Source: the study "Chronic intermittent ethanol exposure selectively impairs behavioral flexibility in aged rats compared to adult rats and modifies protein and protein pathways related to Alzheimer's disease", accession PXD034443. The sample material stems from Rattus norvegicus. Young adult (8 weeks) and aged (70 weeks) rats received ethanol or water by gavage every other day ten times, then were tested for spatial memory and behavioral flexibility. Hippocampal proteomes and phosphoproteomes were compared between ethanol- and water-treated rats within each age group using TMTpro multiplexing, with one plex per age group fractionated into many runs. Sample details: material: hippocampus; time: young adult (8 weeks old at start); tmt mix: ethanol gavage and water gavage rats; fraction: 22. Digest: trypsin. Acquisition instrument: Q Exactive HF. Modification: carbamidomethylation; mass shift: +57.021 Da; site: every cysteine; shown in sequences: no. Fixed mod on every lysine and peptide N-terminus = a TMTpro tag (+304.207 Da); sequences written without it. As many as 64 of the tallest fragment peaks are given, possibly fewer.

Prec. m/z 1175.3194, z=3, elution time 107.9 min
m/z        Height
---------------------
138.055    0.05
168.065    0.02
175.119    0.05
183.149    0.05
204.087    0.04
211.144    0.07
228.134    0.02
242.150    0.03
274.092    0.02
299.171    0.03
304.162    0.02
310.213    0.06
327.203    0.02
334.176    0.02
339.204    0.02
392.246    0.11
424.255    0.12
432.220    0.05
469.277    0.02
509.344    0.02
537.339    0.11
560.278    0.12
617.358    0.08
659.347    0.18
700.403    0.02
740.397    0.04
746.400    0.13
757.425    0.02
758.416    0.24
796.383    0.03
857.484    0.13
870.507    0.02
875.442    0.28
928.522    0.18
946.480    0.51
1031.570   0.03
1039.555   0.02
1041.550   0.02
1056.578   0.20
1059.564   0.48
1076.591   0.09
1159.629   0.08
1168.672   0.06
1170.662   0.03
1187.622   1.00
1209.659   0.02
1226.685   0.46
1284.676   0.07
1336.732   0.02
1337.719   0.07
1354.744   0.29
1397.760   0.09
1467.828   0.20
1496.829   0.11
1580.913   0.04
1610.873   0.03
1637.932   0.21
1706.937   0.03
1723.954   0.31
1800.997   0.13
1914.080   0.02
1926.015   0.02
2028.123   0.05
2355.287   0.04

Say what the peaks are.
175.119 y1 +R, 304.162 y2 +E, 432.220 y3 +Q, 560.278 y4 +Q, 659.347 y5 +V, 758.416 y6 +V, 857.484 y7 +V, 928.522 y8 +A, 1056.578 y9 +Q, 1226.685 y11 +GL, 1354.744 y12 +Q, 1467.828 y13 +L, 1580.913 y14 +L, 1637.932 y15 +G, 1800.997 y16 +Y, 1914.080 y17 +L, 2028.123 y18 +N, 392.246 b1 +S, 617.358 b3 +PQ, 746.400 b4 +E, 875.442 b5 +E, 946.480 b6 +A, 1059.564 b7 +L, 1187.622 b8 +Q, 1284.676 b9 +P, 1397.760 b10 +L, 1496.829 b11 +V, 1610.873 b12 +N, 1723.954 b13 +L, 2355.287 b19, 1039.555 y9-NH3, 1209.659 y11-NH3, 1336.732 y12-H2O, 1337.719 y12-NH3, 1041.550 b7-H2O, 1706.937 b13-NH3, 1926.015 b15-H2O, 1031.570 a7, 1159.629 a8, 183.149 int PL-CO, 211.144 int PL, 228.134 int NL, 242.150 int LQ, 299.171 int LQG, 310.213 int PLV, 327.203 int LVN, 334.176 int LYG, 339.204 int LQP, 424.255 int PLVN, 537.339 int PLVNL, 700.403 int PLVNLY

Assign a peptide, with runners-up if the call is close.
1. SPQEEALQPLVNLYGLLQGLQAVVVQQER	99%

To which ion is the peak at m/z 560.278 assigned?
The ion y4 accounts for m/z 560.278: the last 4 residues (QQER), charge 1+.

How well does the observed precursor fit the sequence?
A theoretical m/z of 1175.3196 puts the error at -0.2 ppm.

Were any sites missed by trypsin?
Missed sites: 0.

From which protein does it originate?
Rho guanine nucleotide exchange factor 2 (Arhgef2, Q5FVC2), residues 732 to 760.